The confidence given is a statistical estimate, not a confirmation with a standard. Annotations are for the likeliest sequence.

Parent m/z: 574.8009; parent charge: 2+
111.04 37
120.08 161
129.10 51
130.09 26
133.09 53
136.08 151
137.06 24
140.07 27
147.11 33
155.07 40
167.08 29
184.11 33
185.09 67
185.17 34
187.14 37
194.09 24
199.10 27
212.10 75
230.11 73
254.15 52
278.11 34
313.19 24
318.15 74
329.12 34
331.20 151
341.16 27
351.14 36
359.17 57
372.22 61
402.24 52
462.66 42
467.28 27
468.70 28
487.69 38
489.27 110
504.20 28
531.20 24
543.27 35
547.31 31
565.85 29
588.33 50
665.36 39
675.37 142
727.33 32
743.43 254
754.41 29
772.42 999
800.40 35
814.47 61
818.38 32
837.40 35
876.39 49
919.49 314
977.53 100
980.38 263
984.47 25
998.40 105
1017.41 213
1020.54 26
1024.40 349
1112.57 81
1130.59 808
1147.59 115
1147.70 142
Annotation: y1 +K (147.11) | y3 +PS (331.20) | y4 +A (402.24) | y5 +S (489.27) | y6 +V (588.33) | y7 +S (675.37) | y8 +P (772.42) | y9 +F (919.49) | y10 +T (1020.54) | b2 +QT (230.11) | y1-H2O (129.10) | y1-NH3 (130.09) | y3-H2O (313.19) | y8-H2O (754.41) | b2-H2O (212.10) | b3-H2O (359.17) | b8-H2O (800.40) | F immonium (120.08)
Best candidate: QTFPSVSAPSK
Confidence: very high
Molecular formula: C51H81N13O17 | Monoisotopic mass: 1147.5873 Da | Mass error: -0.1 ppm | Matched intensity: 38% | Bond coverage: 9 of 10 | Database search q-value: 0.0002 | Order not shown by the fragments: P9-S10

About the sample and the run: Organism(s): Homo sapiens. Frozen tumour tissue was homogenised and lysed in CHAPS. MHC I complexes were immunoprecipitated with W6/32, eluted with acid and peptides desalted on C18 stage tips. Runs used a nanoLC Aurora 25 cm C18 column with a 106 min gradient on an Orbitrap Ascend in DDA mode. Prep note: protease digestion skipped. The instrument used was Orbitrap Ascend.